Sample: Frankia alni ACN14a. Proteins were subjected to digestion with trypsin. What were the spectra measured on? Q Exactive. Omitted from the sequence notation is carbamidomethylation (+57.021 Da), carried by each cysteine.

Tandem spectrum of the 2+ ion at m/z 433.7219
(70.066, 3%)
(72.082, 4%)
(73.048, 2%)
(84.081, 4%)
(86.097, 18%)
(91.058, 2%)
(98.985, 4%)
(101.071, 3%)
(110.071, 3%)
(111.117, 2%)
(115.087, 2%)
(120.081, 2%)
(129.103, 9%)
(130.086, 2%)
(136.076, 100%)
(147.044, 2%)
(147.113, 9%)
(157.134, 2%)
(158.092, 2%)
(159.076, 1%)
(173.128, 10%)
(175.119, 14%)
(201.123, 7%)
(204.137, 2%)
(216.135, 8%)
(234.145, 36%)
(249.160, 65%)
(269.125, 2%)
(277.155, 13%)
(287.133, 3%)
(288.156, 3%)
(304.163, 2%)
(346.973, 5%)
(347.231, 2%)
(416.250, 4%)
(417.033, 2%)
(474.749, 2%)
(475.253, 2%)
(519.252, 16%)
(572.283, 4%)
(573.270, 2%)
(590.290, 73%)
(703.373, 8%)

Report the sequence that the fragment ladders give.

The precursor at m/z 433.7219 with charge 2+ has a neutral mass of 865.429 Da.

Here is the y series, read from the C-terminus and starting from water plus a proton (19.018):
y1 175.119: +156.101 = R
y2 304.163: +129.044 = E
y4 519.252: +215.089 = possibly N + T, or Q + S
y5 590.290: +71.038 = A
y6 703.373: +113.083 = L/I
Going from the last y ion to the whole peptide (MH+): 163.06 = Y

Sequence with mass gaps: YLA{215.089}ER. L stands for leucine or isoleucine, which have the same mass.

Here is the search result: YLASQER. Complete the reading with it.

215.089: SQ, 215.091 by calculation
The whole peptide comes to 865.429 Da, against 865.429 measured.

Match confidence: 0.99
Peaks accounted for:
| m/z | ion |
|---|---|
| 175.12 | y1 |
| 304.16 | y2 |
| 519.25 | y4 |
| 590.29 | y5 |
| 703.37 | y6 |
| 277.16 | b2 |
| 158.09 | y1-NH3 |
| 287.13 | y2-NH3 |
| 572.28 | y5-H2O |
| 249.16 | a2 |
| 159.08 | int(AS) |
| 86.10 | imm(L/I) |
| 101.07 | imm(Q) |
| 136.08 | imm(Y) |